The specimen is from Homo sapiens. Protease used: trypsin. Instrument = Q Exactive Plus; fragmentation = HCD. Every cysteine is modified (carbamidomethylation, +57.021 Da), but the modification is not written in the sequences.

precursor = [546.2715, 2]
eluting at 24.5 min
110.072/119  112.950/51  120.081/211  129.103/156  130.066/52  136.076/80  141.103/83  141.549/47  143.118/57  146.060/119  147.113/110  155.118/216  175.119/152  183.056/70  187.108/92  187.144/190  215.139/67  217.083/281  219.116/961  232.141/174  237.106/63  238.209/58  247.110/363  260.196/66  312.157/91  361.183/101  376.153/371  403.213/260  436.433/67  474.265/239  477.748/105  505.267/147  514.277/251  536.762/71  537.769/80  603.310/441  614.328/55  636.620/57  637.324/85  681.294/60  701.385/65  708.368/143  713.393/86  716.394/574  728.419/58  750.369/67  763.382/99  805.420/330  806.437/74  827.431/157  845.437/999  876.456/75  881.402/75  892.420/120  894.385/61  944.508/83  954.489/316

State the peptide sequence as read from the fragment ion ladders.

In neutral form, the 2+ precursor at m/z 546.2715 has a mass of 1090.528 Da.

Stepping through the y ions from the C-terminus, beginning from water plus a proton (19.018):
y1 175.119: +156.101 = R
y2 232.141: +57.022 = G
y3 361.183: +129.042 = E
y4 474.265: +113.082 = L/I
y5 603.310: +129.045 = E
y6 716.394: +113.084 = L/I
y7 845.437: +129.043 = E
y8 944.508: +99.071 = V
Final y -> MH+: 147.03 = M(+15.99)

From a start of one proton (1.007), the b ions read from the N-terminal end:
b2 247.110: +246.103 = a gap that may be M(+15.99) + V (this step gives no order)
b3 376.153: +129.043 = E

Sequence matched: M[+15.9949]VEIEIEGR (theoretical mass 1090.533 Da). These steps cannot tell L from I.

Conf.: very high, 99%
Explained peaks:
y1+ 175.12
a2+ 219.12
y2+ 232.14
b2+ 247.11
b3-CH4SO+ 312.16
y3+ 361.18
b3+ 376.15
y4+ 474.27
parent-CH4SO++ 514.28
y5+ 603.31
y6+ 716.39
y7-H2O+ 827.43
y7+ 845.44
y8+ 944.51